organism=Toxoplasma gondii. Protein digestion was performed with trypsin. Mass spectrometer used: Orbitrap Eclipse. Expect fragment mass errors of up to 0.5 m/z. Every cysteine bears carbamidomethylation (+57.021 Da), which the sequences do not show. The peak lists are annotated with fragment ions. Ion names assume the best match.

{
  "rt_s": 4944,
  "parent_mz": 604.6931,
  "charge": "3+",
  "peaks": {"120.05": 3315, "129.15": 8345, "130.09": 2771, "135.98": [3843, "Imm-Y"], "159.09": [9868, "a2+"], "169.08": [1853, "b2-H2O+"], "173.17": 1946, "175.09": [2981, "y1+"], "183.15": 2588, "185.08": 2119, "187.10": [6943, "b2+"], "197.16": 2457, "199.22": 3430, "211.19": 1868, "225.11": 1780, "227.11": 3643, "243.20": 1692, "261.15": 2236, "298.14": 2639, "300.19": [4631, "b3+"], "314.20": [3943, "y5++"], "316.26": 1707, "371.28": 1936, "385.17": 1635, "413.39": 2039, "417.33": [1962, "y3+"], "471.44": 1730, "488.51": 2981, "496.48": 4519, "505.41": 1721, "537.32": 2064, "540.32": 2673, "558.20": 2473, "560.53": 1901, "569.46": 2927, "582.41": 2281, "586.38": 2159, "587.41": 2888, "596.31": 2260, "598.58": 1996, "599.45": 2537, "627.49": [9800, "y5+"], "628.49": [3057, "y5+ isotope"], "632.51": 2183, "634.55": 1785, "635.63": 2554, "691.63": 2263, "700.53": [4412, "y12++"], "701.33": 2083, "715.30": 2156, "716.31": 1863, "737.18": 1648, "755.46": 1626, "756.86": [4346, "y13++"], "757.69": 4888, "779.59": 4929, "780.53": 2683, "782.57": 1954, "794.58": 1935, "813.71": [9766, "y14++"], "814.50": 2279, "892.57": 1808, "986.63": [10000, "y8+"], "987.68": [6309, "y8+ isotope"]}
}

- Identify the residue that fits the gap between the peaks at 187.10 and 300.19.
  Gap of 113.09 observed, consistent with residue mass 113.08 for leucine or isoleucine (L/I).

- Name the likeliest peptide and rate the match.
  SVLLEGVKPYVPILER [secure]

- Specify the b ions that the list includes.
  b2 and b3.

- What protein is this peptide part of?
  5'-3' exoribonuclease, putative (TGME49_305780, S8EYJ2), residues 996 to 1011.

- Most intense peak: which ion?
  Identity of m/z 986.63: y8+ - the last 8 residues (PYVPILER), charge 1+.

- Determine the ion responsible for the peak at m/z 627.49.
  The identity of the m/z 627.49 peak is y5+: the last 5 residues (PILER), charge 1+.